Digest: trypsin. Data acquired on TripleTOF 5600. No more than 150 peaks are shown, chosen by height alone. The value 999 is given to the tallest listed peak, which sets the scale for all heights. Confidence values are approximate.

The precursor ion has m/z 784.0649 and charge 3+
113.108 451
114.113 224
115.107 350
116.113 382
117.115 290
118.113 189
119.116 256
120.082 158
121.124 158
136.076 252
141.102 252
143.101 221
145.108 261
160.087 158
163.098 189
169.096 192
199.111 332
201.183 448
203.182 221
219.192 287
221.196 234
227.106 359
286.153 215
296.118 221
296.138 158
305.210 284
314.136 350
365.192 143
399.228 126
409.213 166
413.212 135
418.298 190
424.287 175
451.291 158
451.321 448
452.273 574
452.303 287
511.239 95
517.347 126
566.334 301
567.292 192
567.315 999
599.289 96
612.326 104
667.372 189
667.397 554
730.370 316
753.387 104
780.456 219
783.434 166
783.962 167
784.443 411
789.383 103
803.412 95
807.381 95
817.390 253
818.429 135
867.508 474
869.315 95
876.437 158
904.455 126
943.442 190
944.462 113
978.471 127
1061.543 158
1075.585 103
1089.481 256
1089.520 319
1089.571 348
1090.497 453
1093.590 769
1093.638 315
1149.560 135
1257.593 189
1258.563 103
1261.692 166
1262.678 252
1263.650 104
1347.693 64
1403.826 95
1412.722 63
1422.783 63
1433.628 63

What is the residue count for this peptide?
Peptide length = 16 residues.

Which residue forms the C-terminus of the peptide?
K (lysine).

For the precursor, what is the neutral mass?
2349.173 Da, the result of (m/z minus 1.00728) times 3.

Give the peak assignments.
451.321: y1; 566.334: y2; 667.397: y3; 867.508: y5; 1093.590: y7; 1261.692: y9; 452.273: b1; 567.315: b2; 730.370: b3; 817.390: b4; 1089.520: b7; 1257.593: b9; 1075.585: y7-H2O; 943.442: b6-H2O; 424.287: a1; 314.136: int PES; 136.076: immonium Y; 305.210: intact tag; 113.108: reporter; 114.113: reporter; 115.107: reporter; 116.113: reporter; 117.115: reporter; 118.113: reporter; 119.116: reporter

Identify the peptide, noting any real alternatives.
(itraq8)-FN(deam)YSSGQPAPESITDK(itraq8) [confident, 99%]

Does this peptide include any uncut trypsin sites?
No site was missed.

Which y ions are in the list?
y1, y2, y3, y5, y7 and y9.

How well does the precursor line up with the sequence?
The expected m/z is 784.0723, making the error -9.4 ppm.

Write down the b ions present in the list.
b1, b2, b3, b4, b7 and b9.